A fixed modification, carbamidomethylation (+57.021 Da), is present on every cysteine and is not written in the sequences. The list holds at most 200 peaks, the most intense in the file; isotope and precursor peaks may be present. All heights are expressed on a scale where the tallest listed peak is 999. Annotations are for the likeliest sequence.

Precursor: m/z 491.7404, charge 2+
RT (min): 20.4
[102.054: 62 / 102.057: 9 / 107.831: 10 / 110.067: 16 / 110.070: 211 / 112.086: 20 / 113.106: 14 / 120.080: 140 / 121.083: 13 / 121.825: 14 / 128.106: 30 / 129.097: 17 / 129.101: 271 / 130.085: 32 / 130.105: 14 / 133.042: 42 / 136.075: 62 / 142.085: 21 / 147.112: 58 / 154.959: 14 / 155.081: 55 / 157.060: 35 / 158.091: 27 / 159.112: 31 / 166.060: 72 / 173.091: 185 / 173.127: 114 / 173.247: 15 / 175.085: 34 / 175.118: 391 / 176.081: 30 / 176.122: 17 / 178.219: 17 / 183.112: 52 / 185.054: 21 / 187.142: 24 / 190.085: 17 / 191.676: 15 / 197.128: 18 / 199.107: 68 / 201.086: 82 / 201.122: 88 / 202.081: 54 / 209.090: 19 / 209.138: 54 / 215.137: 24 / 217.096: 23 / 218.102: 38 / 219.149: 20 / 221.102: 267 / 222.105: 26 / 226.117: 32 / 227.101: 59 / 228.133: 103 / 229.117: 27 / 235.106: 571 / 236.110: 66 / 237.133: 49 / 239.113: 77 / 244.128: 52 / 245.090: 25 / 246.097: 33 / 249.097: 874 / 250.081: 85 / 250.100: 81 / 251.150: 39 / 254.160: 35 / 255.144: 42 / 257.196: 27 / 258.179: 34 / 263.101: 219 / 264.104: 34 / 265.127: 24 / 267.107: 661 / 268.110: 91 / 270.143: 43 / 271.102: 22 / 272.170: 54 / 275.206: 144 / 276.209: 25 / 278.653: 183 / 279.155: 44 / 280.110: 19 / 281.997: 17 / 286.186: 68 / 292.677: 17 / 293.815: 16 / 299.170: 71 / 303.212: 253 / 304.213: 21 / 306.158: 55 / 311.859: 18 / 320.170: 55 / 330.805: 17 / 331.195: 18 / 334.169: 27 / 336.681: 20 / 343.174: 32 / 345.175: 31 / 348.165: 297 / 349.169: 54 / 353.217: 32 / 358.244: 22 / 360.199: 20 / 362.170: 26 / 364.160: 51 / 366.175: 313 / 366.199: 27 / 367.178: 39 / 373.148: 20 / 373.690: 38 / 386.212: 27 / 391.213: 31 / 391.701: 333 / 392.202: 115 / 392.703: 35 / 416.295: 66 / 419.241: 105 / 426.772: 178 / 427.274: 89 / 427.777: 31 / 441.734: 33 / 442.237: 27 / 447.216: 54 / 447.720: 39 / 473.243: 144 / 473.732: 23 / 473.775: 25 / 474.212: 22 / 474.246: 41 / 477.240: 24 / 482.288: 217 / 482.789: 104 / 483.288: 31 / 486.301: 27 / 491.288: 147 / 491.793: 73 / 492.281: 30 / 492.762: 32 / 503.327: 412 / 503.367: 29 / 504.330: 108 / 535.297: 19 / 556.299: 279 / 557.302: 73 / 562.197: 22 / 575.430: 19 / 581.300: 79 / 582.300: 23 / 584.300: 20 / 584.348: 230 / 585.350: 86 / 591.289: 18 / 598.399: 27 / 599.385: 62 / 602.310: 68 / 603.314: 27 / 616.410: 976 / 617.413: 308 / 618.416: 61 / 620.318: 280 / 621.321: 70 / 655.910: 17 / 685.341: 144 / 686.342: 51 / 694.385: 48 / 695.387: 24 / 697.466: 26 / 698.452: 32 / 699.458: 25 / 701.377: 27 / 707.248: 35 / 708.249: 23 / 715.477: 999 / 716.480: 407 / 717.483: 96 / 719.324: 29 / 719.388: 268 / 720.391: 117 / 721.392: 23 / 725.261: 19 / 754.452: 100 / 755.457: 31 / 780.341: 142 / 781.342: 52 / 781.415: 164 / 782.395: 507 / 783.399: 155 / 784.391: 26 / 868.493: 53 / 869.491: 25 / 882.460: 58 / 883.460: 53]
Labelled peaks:
  175.118 y1 +R
  306.158 y2 +M
  419.241 y3 +I
  556.299 y4 +H
  278.653 y4²⁺
  685.341 y5 +E
  343.174 y5²⁺
  782.395 y6 +P
  391.701 y6²⁺
  201.086 b2 +AE
  158.091 y1-NH3
  334.169 y5-H2O²⁺
  447.216 y7-H2O²⁺
  173.091 a2
  270.143 a3
  102.054 Imm-E
  110.070 Imm-H
  112.086 Imm-R-NH3
  176.122 y1 iso1
  279.155 y4²⁺ iso1
  392.202 y6²⁺ iso1
  392.703 y6²⁺ iso2
  447.720 y7-H2O²⁺ iso1
  557.302 y4 iso1
  686.342 y5 iso1
  783.399 y6 iso1
Leading candidate: AEPEHIMR
Assignment confidence: 99%
Elemental formula: C41H67N13O13S
Share of listed intensity explained: 18%
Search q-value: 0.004
Protein: Cysteine--tRNA ligase (cysS, A5FHM5)
Location: 207-214
Measured neutral mass: 981.466 Da
Residues whose order the peaks leave open: A1-E2
Likely also present: VTSLYDKR (2+), giving b2 201.122, y2 303.212, y4 581.300, y5 694.385, y6 781.415, y7 882.460

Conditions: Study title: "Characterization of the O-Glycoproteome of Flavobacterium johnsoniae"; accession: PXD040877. Organism of origin: Flavobacterium johnsoniae UW101. The sample: strain: UW101; material: soluble fraction; extract: SDS-PAGE gel bands, trypsin digest. The peptides result from digestion with trypsin. Instrument | Orbitrap Fusion Lumos.